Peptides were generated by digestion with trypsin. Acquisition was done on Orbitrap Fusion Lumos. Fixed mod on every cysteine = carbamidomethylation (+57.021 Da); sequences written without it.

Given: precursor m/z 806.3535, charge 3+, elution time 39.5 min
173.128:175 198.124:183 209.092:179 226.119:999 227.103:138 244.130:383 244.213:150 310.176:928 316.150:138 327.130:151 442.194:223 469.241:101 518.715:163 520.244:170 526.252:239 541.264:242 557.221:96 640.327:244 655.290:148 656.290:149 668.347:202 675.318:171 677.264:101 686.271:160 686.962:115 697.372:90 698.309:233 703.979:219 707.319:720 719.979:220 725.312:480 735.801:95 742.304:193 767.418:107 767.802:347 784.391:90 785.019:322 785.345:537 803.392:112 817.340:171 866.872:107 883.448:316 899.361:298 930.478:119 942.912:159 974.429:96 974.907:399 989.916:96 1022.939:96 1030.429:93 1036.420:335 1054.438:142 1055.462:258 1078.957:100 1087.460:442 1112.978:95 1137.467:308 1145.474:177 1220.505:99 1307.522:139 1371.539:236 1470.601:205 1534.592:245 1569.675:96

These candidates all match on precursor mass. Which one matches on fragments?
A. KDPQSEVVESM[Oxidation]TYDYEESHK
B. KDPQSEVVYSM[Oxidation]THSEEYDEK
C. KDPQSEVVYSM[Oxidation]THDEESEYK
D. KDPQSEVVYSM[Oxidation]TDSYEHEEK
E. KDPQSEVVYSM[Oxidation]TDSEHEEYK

Answer: C (KDPQSEVVYSM[Oxidation]THDEESEYK). The b and y ion matches total 10 for A, 16 for B, 21 for C, 15 for D and 18 for E.

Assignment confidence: 0.99
Assignments: {"b2-H2O+": 226.119, "y2+": 310.176, "y18+++": 725.312, "y18++": 1087.460, "y16++": 974.907, "b2+": 244.130, "y12++": 767.802, "y8+": 1036.420, "prec-CH4SO+++": 785.019, "b8+": 883.448, "y9+": 1137.467, "y7+": 899.361, "y18-CH4SO++": 1055.462, "y12+": 1534.592, "int PQSEVV": 640.327, "int PQSEV": 541.264, "y4+": 526.252, "y11+": 1371.539, "int PQSE": 442.194, "y12-CH4SO+": 1470.601, "y13++": 817.340, "y8++": 518.715, "y11++": 686.271, "y16-CH4SO++": 942.912, "y5+": 655.290, "b18++": 1054.438, "b2-NH3+": 227.103, "int SEV": 316.150, "y14++": 866.872, "b4+": 469.241, "y11-H2O++": 677.264, "y18-NH3++": 1078.957, "y10-CH4SO+": 1220.505, "b17++": 989.916, "y13-CH4SO+": 1569.675, "y12-CH4SO++": 735.801, "y17-NH3++": 1030.429, "b7+": 784.391}